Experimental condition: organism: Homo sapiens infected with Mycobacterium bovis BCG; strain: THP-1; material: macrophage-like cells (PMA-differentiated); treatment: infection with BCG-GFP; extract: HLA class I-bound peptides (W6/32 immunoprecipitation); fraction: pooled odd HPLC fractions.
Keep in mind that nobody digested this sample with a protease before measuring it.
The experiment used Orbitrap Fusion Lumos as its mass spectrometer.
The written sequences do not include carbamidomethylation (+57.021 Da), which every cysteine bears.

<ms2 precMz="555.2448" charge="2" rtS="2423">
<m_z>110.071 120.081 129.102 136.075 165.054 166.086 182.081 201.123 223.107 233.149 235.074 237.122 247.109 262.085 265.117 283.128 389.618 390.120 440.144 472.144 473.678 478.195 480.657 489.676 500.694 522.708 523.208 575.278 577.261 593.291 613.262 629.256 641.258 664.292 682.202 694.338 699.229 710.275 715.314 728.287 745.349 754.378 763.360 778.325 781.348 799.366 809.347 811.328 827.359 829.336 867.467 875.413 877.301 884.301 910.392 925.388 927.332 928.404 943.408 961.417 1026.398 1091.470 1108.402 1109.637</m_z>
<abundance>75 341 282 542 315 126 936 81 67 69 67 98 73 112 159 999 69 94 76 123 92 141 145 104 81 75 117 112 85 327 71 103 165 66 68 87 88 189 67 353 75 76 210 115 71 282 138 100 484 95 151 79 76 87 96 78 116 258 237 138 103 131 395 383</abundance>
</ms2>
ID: SM(ox)KDYSVTY
Assignment confidence: confident, 99%
Modified residues: oxidation on M2
Elemental formula: C48H72N10O18S
Matched intensity: 48%
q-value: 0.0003
Source protein: Carboxypeptidase D (CPD, O75976)
Order not shown by the fragments: S1-M2, K3-D4
Matched peaks: 136.075 = imm. Y | 182.081 = y(1)+ | 201.123 = internal-VT | 235.074 = b(2)+ | 265.117 = y(2)-H2O+ | 283.128 = y(2)+ | 478.195 = b(4)+ | 577.261 = b(5)-CH4SO+ | 613.262 = a(5)+ | 641.258 = b(5)+ | 664.292 = b(6)-CH4SO+ | 710.275 = b(6)-H2O+ | 728.287 = b(6)+ | 763.360 = b(7)-CH4SO+ | 799.366 = a(7)+ | 809.347 = b(7)-H2O+ | 827.359 = b(7)+ | 875.413 = y(7)+ | 910.392 = b(8)-H2O+ | 928.404 = b(8)+